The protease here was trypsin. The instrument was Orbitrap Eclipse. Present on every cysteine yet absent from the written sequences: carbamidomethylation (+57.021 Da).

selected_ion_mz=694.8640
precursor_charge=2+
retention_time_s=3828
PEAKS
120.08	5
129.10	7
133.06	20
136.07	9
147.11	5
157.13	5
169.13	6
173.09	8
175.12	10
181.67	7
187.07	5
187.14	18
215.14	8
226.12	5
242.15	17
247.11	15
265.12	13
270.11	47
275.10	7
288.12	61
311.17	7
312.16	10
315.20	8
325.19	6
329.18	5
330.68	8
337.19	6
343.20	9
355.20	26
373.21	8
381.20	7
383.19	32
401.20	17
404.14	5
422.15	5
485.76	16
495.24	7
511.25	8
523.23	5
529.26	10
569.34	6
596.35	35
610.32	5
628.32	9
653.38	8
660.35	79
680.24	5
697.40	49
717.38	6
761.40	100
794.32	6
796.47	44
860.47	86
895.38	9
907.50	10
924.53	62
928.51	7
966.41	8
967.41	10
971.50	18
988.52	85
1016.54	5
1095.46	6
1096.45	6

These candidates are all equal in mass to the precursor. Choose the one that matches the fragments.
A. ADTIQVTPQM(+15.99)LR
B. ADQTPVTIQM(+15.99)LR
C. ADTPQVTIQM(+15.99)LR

A, which is ADTIQVTPQM(+15.99)LR. A count of matched b and y ions gives 11 for A, 2 for B and 3 for C.

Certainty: 99%
What each peak is:
175.12	y1
187.07	b2
187.14	internal TI-CO
215.14	internal TI
226.12	internal PQ
242.15	internal IQ
270.11	b3-H2O
288.12	b3
311.17	internal QVT-H2O
325.19	internal TIQ-H2O
329.18	internal QVT
343.20	internal TIQ
373.21	a4
381.20	y6²⁺
383.19	b4-H2O
401.20	b4
485.76	y8-H2O²⁺
511.25	b5-H2O
529.26	b5
596.35	y5-CH4SO
610.32	b6-H2O
628.32	b6
660.35	y5
697.40	y6-CH4SO
761.40	y6
796.47	y7-CH4SO
860.47	y7
924.53	y8-CH4SO
971.50	y8-NH3
988.52	y8